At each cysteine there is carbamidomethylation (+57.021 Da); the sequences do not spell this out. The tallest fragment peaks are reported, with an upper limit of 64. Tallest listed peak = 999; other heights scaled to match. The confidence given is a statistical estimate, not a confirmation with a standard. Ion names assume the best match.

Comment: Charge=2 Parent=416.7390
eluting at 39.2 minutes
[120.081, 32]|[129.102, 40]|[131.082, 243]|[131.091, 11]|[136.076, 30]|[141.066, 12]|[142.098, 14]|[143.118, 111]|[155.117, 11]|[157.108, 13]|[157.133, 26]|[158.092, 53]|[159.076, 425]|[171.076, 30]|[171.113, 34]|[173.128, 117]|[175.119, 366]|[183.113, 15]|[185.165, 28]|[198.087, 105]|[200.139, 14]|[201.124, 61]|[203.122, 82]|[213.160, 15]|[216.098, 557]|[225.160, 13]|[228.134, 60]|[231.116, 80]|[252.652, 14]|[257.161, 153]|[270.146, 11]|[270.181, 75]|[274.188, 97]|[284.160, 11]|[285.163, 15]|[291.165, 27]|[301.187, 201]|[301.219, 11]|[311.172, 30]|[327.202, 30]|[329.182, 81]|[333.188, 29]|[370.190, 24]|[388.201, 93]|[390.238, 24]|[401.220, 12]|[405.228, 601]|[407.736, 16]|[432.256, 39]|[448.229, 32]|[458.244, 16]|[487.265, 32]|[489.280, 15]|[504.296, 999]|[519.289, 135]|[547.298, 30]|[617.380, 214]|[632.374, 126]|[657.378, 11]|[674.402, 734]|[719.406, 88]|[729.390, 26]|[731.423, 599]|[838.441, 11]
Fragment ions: 175.119 [y(1)], 274.188 [y(2)], 405.228 [y(3)], 504.296 [y(4)], 252.652 [y(4)++], 617.380 [y(5)], 674.402 [y(6)], 731.423 [y(7)], 159.076 [b(2)], 216.098 [b(3)], 329.182 [b(4)], 157.108 [y(1)-H2O], 158.092 [y(1)-NH3], 257.161 [y(2)-NH3], 388.201 [y(3)-NH3], 487.265 [y(4)-NH3], 657.378 [y(6)-NH3], 141.066 [b(2)-H2O], 198.087 [b(3)-H2O], 311.172 [b(4)-H2O], 131.082 [a(2)], 301.187 [a(4)], 407.736 [precursor-H2O++], 143.118 [int(GL-CO)], 171.113 [int(GL)], 185.165 [int(LV-CO)], 203.122 [int(VM-CO)], 213.160 [int(LV)], 228.134 [int(GGL)], 231.116 [int(VM)], 270.181 [int(GLV)], 327.202 [int(GGLV)], 401.220 [int(GLVM)]
First choice: TGGLVMVR
Confidence in the match: 99%
Mods: none
Molecular formula: C35H65N11O10S
Mass error: -0.3 ppm
Share of listed intensity explained: 85%
Cleavages seen: 7 of 7
Source protein: Large ribosomal subunit protein uL3 (rplC, P9WH87)
Precursor neutral mass: 831.463 Da

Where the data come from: The sample material stems from Mycobacterium tuberculosis TBR27. Sample details: material: inner membrane domain fraction; medium: Middlebrook 7H9 with OADC. The protease used was trypsin. MS/MS acquired on Q Exactive.